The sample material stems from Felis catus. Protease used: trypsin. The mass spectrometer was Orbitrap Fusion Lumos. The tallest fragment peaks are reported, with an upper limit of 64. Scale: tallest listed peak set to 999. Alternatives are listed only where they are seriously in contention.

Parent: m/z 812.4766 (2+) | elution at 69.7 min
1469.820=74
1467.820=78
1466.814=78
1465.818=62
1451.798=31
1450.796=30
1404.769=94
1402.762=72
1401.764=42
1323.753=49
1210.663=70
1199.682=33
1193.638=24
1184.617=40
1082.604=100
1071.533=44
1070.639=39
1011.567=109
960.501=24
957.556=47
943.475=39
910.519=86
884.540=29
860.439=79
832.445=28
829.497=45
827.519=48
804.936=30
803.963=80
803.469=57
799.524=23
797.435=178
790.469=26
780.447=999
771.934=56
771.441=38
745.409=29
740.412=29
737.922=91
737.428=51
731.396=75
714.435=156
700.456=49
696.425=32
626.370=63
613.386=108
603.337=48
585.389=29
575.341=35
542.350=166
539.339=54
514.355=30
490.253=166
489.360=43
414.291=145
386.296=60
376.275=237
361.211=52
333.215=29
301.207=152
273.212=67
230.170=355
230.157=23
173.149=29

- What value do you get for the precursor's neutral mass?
  1622.939 Da, which is the difference m/z − 1.00728 multiplied by 2.

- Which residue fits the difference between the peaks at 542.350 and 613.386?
  The gap amounts to 71.036; the matching residue is alanine (A) at residue mass 71.037.

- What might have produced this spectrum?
  [TMT6plex]-ALQATIGNSYK[TMT6plex] [99%]

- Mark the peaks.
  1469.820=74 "n/a"
1467.820=78 "n/a"
1466.814=78 "n/a"
1465.818=62 "n/a"
1451.798=31 "n/a"
1450.796=30 "n/a"
1404.769=94 "n/a"
1402.762=72 "n/a"
1401.764=42 "n/a"
1323.753=49 "y10"
1210.663=70 "y9"
1199.682=33 "n/a"
1193.638=24 "y9-NH3"
1184.617=40 "n/a"
1082.604=100 "y8"
1071.533=44 "n/a"
1070.639=39 "n/a"
1011.567=109 "y7"
960.501=24 "n/a"
957.556=47 "n/a"
943.475=39 "n/a"
910.519=86 "y6"
884.540=29 "b7"
860.439=79 "n/a"
832.445=28 "n/a"
829.497=45 "n/a"
827.519=48 "b6"
804.936=30 "n/a"
803.963=80 "precursor-NH3++"
803.469=57 "precursor-H2O++"
799.524=23 "a6"
797.435=178 "y5"
790.469=26 "n/a"
780.447=999 "n/a"
771.934=56 "n/a"
771.441=38 "n/a"
745.409=29 "n/a"
740.412=29 "y4"
737.922=91 "n/a"
737.428=51 "n/a"
731.396=75 "n/a"
714.435=156 "b5"
700.456=49 "n/a"
696.425=32 "b5-H2O"
626.370=63 "y3"
613.386=108 "b4"
603.337=48 "n/a"
585.389=29 "a4"
575.341=35 "n/a"
542.350=166 "b3"
539.339=54 "y2"
514.355=30 "a3"
490.253=166 "n/a"
489.360=43 "n/a"
414.291=145 "b2"
386.296=60 "a2"
376.275=237 "y1"
361.211=52 "n/a"
333.215=29 "n/a"
301.207=152 "b1"
273.212=67 "a1"
230.170=355 "intact tag"
230.157=23 "n/a"
173.149=29 "n/a"

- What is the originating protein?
  Lysosome-associated membrane glycoprotein 1 (LAMP1, A0ABI8A9Y9), residues 347 to 357.